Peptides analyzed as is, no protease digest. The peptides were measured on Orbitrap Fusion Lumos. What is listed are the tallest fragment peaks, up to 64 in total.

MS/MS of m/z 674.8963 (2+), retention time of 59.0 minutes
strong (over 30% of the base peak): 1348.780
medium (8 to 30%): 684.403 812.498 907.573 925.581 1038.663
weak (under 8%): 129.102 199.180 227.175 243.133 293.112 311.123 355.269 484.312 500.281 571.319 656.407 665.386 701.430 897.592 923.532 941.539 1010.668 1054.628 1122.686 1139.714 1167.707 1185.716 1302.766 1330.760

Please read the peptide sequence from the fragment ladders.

With a charge of 2+, the precursor at m/z 674.8963 amounts to 1347.778 Da as a neutral molecule.

b series (read from the N-terminus; start 1.007, a proton):
b(n) 500.281: +499.274 = an unresolved gap
b(n) 571.319: +71.038 = A
b(n) 684.403: +113.084 = L/I
b(n) 812.498: +128.095 = K
b(n) 925.581: +113.083 = L/I
b(n) 1038.663: +113.082 = L/I
b(n) 1167.707: +129.044 = E
Difference between MH+ less water and the last b ion: 163.07 = Y

What the steps support is [499.274]ALKLLEY; they leave the rest open. Any L could be I.

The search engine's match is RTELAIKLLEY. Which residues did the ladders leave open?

The gap of 499.274 is RTEL, calculated 499.275.
Calculated mass 1347.776 Da; observed 1347.778 Da.

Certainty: confident
Marked peaks: {"y(2)-H2O": 293.112, "y(2)": 311.123, "internal-IKL": 355.269, "internal-KLLE": 484.312, "b(4)": 500.281, "b(5)": 571.319, "a(6)": 656.407, "y(5)": 665.386, "b(6)": 684.403, "b(7)": 812.498, "a(8)": 897.592, "b(8)-H2O": 907.573, "b(8)": 925.581, "a(9)": 1010.668, "b(9)": 1038.663, "a(10)": 1139.714, "b(10)": 1167.707, "prec": 1348.780}